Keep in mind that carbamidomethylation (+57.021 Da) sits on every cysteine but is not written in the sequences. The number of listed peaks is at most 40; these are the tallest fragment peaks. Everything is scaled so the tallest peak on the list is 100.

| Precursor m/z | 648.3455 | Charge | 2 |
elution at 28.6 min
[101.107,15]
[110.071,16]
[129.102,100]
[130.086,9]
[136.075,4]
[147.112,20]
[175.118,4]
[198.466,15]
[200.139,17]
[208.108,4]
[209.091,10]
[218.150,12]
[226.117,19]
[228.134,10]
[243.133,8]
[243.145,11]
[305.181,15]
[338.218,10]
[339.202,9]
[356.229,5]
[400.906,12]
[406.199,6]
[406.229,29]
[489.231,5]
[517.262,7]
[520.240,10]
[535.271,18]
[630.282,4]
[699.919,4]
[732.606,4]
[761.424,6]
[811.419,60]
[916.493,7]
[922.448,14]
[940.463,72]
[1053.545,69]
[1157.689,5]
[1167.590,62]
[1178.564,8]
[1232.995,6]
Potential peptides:
* KNIEYIETSAK [0.99]
Mods: none
Chemical formula: C57H94N14O20
Calculated monoisotopic mass: 1294.6769 Da
Precursor mass error: -0.3 ppm
Cleavages seen: 9 of 10
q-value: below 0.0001
Order taken from the database: Y5-I6
Ion assignments: a1 101.107, y1-H2O 129.102, y1-NH3 130.086, imm(Y) 136.075, y1 147.112, y2-H2O 200.139, y2 218.150, b2-NH3 226.117, int(NI) 228.134, int(IE) 243.133, b2 243.145, y3 305.181, b3-H2O 338.218, b3-NH3 339.202, b3 356.229, int(IEY) 406.199, y4 406.229, y5-H2O 517.262, int(NIEY) 520.240, y5 535.271, b6 761.424, y7 811.419, y8-H2O 922.448, y8 940.463, y9 1053.545, y10 1167.590

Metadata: Organism(s): Schistosoma mansoni. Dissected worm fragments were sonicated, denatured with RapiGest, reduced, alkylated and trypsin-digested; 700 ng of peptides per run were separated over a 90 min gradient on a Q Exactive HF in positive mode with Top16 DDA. Experimental condition: material: esophageal fragment of adult worm; time: adult, 45 days after mouse infection. Protein cleavage by trypsin. Note that the instrument was Q Exactive HF.